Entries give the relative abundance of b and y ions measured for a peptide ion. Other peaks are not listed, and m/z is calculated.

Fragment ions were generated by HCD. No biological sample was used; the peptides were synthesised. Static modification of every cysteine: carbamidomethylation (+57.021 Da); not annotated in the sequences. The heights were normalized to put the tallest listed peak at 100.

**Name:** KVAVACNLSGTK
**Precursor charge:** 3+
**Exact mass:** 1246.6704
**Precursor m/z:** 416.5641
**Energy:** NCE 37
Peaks
> 147.113 46 y1,
> 228.171 5 b2,
> 235.160 2 b5++,
> 248.160 30 y2,
> 299.208 22 b3,
> 305.182 45 y3,
> 392.214 100 y4,
> 398.276 61 b4,
> 469.313 29 b5,
> 505.298 23 y5,
> 619.341 19 y6,
> 629.344 7 b6,
> 743.387 6 b7,
> 779.372 4 y7

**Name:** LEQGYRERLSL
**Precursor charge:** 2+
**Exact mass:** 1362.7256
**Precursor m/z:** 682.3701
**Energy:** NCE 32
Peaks
> 132.102 1 y1,
> 219.134 6 y2,
> 243.134 7 b2,
> 371.193 2 b3,
> 488.319 4 y4,
> 516.765 9 b8++,
> 561.307 28 y9++,
> 616.823 7 b10++,
> 625.828 100 y10++,
> 747.378 2 b6,
> 876.421 3 b7

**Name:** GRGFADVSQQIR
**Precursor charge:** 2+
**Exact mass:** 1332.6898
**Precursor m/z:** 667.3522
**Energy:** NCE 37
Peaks
> 175.119 52 y1,
> 214.130 21 b2,
> 271.151 3 b3,
> 288.203 8 y2,
> 352.180 5 b7++,
> 395.696 4 b8++,
> 416.262 7 y3,
> 418.220 3 b4,
> 459.725 2 b9++,
> 489.257 7 b5,
> 523.754 3 b10++,
> 544.320 8 y4,
> 604.284 100 b6,
> 631.352 36 y5,
> 638.841 4 y11++,
> 703.352 25 b7,
> 730.421 87 y6,
> 790.384 18 b8,
> 845.448 33 y7,
> 916.485 36 y8,
> 918.443 19 b9,
> 1046.501 18 b10,
> 1063.553 10 y9,
> 1120.575 37 y10,
> 1159.585 5 b11

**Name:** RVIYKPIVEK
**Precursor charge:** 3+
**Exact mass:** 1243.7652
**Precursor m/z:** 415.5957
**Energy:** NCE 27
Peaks
> 147.113 18 y1,
> 256.177 5 b2,
> 276.155 10 y2,
> 293.184 83 y5++,
> 330.713 3 b5++,
> 357.231 4 y6++,
> 369.261 28 b3,
> 375.224 24 y3,
> 379.240 12 b6++,
> 435.782 8 b7++,
> 485.316 8 b8++,
> 488.308 16 y4,
> 532.324 96 b4,
> 549.837 9 b9++,
> 585.361 100 y5,
> 660.419 64 b5,
> 713.456 4 y6,
> 870.556 1 b7,
> 876.519 1 y7

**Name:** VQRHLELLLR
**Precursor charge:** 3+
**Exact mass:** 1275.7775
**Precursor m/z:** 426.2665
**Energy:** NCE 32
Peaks
> 175.119 40 y1,
> 228.134 4 b2,
> 261.151 25 b4++,
> 288.203 21 y2,
> 317.693 23 b5++,
> 382.214 45 b6++,
> 384.235 26 b3,
> 401.287 42 y3,
> 438.756 13 b7++,
> 447.282 8 y7++,
> 495.298 4 b8++,
> 514.371 83 y4,
> 521.294 80 b4,
> 525.333 31 y8++,
> 589.362 100 y9++,
> 634.378 5 b5,
> 643.414 76 y5,
> 756.498 19 y6,
> 763.421 11 b6,
> 876.505 5 b7,
> 893.557 11 y7

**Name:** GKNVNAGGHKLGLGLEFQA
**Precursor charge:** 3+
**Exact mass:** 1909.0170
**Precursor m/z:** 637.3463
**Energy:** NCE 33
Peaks
> 186.124 65 b2,
> 218.114 28 y2,
> 300.167 17 b3,
> 365.182 10 y3,
> 399.235 16 b4,
> 513.278 8 b5,
> 567.312 11 b12++,
> 584.315 9 b6,
> 623.854 18 b13++,
> 641.337 3 b7,
> 652.365 23 b14++,
> 698.358 5 b8,
> 708.907 37 b15++,
> 756.402 4 y15++,
> 773.428 100 b16++,
> 835.417 10 b9,
> 846.963 25 b17++,
> 963.512 8 b10,
> 1076.596 5 b11

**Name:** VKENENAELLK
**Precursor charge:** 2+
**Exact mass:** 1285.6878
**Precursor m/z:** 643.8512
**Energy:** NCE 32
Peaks
> 147.113 40 y1,
> 228.171 34 b2,
> 260.197 29 y2,
> 357.213 20 b3,
> 373.281 19 y3,
> 393.193 1 b7++,
> 457.714 3 b8++,
> 471.256 2 b4,
> 502.324 10 y4,
> 573.361 9 y5,
> 594.317 98 y10++,
> 600.299 8 b5,
> 687.404 17 y6,
> 714.342 2 b6,
> 785.379 4 b7,
> 816.446 12 y7,
> 914.421 17 b8,
> 930.489 39 y8,
> 1027.505 15 b9,
> 1059.532 100 y9,
> 1140.589 5 b10,
> 1187.627 4 y10

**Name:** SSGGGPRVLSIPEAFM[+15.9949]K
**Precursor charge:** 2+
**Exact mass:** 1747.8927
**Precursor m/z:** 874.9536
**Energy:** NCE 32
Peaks
> 147.113 11 y1,
> 294.148 29 y2,
> 441.217 16 y3,
> 506.283 3 b11++,
> 512.254 15 y4,
> 554.809 3 b12++,
> 599.290 3 b7,
> 619.330 7 b13++,
> 641.296 1 y5,
> 654.849 14 b14++,
> 698.358 2 b8,
> 728.383 3 b15++,
> 738.349 34 y6,
> 787.922 3 y15++,
> 811.442 10 b9,
> 851.433 3 y7,
> 898.474 11 b10,
> 938.465 4 y8,
> 1011.558 100 b11,
> 1237.654 35 b13,
> 1308.691 29 b14,
> 1455.759 22 b15,
> 1602.794 1 b16

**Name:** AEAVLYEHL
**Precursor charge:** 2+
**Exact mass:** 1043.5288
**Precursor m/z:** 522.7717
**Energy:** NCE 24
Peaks
> 132.102 2 y1,
> 201.087 81 b2,
> 269.161 16 y2,
> 272.124 61 b3,
> 337.679 3 y5++,
> 371.193 26 b4,
> 387.213 2 y6++,
> 398.203 12 y3,
> 422.732 3 y7++,
> 484.277 7 b5,
> 487.253 2 y8++,
> 561.267 46 y4,
> 647.340 1 b6,
> 674.351 92 y5,
> 773.419 43 y6,
> 844.456 100 y7,
> 913.441 1 b8,
> 973.499 2 y8

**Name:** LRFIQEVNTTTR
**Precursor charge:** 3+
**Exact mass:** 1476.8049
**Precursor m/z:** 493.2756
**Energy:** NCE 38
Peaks
> 175.119 25 y1,
> 270.192 16 b2,
> 276.167 11 y2,
> 329.705 4 b5++,
> 377.214 22 y3,
> 394.227 2 b6++,
> 417.261 20 b3,
> 478.262 32 y4,
> 530.345 42 b4,
> 592.305 100 y5,
> 658.404 37 b5,
> 691.373 18 y6,
> 787.446 69 b6,
> 820.416 11 y7,
> 886.515 3 b7,
> 1000.557 3 b8

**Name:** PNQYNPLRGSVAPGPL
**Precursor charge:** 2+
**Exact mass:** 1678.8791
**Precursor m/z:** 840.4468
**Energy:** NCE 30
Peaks
> 132.102 1 y1,
> 212.103 14 b2,
> 229.155 96 y2,
> 286.176 30 y3,
> 340.162 17 b3,
> 383.229 100 y4,
> 454.266 17 y5,
> 503.225 3 b4,
> 564.283 4 b10++,
> 613.817 2 b11++,
> 617.268 5 b5,
> 649.336 5 b12++,
> 697.862 2 b13++,
> 726.373 4 b14++,
> 853.489 3 y9,
> 966.573 1 y10,
> 983.506 3 b8,
> 1063.626 16 y11,
> 1127.559 3 b10,
> 1177.669 9 y12,
> 1226.628 11 b11,
> 1297.665 60 b12,
> 1340.732 6 y13,
> 1451.739 8 b14,
> 1468.791 2 y14